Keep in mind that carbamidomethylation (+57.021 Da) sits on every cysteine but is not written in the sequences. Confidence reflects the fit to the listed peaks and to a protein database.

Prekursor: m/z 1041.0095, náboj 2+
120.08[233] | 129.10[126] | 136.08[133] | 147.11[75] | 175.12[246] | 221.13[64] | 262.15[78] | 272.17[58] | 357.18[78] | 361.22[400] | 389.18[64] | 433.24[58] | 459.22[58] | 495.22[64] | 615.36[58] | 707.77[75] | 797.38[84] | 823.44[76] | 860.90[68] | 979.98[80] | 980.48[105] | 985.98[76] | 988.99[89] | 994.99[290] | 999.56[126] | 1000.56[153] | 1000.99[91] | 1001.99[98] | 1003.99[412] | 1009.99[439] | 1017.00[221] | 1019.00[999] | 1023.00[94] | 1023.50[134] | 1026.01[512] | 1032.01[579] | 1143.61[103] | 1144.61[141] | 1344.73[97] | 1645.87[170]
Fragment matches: y1 +R 175.12, y2 +S 262.15, y3 +V 361.22, y14²⁺ 797.38, y4-NH3 459.22, y18-NH3²⁺ 988.99, b4-H2O 357.18, prec-H2O²⁺ 1032.01, immonium F 120.08
Call: SSISIPGPPETLQIFDVSR with a calcium ion in place of two protons (+37.947 Da) (unlocalised)
Probability: 40%
Close rivals: nothing close
Observed mass: 2080.004 Da

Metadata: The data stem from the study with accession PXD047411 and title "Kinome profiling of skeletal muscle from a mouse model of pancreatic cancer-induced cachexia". organism=Mus musculus. Sample details: strain: C57BL/6J; material: quadriceps muscle; extract: multiplexed kinase inhibitor bead enrichment. Cleaved with trypsin. Measured on Q Exactive HF (HCD).